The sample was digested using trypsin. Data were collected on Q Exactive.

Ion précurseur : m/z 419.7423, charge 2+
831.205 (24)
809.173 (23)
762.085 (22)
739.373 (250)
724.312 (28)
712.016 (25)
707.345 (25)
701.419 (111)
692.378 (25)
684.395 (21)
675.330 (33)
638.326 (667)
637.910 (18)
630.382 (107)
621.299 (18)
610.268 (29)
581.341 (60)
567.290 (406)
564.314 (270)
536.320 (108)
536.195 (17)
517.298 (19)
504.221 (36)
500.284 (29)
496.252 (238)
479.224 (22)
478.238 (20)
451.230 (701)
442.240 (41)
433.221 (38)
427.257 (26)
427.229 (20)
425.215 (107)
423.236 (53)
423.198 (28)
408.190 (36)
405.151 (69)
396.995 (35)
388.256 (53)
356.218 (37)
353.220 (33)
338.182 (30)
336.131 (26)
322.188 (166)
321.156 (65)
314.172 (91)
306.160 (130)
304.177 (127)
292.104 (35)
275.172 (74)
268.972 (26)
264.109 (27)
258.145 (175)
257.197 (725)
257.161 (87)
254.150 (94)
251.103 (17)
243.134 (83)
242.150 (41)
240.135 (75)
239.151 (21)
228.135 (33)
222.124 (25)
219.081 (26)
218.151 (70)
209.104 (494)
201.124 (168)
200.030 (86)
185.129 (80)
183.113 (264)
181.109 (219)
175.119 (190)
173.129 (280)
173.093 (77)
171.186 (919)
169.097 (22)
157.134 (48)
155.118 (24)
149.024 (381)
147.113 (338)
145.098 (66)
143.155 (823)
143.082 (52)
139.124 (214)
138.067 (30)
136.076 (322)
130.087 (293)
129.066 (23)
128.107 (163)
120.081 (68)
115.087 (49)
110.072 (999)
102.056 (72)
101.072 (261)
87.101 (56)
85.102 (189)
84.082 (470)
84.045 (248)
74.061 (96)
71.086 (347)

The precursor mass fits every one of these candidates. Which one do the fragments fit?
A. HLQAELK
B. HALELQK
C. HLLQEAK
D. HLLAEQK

Option: B; peptide: HALELQK. Matched b and y fragment ions: 3 for A, 11 for B, 4 for C and 5 for D.

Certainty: firm
Labelled peaks: imm. E-H2O at 84.045 | imm. K-NH3 at 84.082 | imm. Q at 101.072 | imm. E at 102.056 | imm. H at 110.072 | y1-NH3 at 130.087 | y1 at 147.113 | a2 at 181.109 | b2 at 209.104 | y2-H2O at 257.161 | y2-NH3 at 258.145 | y2 at 275.172 | b3-H2O at 304.177 | internal-ALE at 314.172 | b3 at 322.188 | internal-LEL at 356.218 | y3 at 388.256 | a4 at 423.236 | internal-ALEL at 427.257 | b4-H2O at 433.221 | b4 at 451.230 | y4 at 517.298 | a5 at 536.320 | b5 at 564.314 | y5 at 630.382 | y6-NH3 at 684.395 | b6 at 692.378 | y6 at 701.419
Likely interfering peptide: VTAAASYR/2 at m/z 419.72, with y1 at 175.119 | b2 at 201.124 | y2 at 338.182 | y3 at 425.215 | y4 at 496.252 | y5 at 567.290 | y6 at 638.326 | y7 at 739.373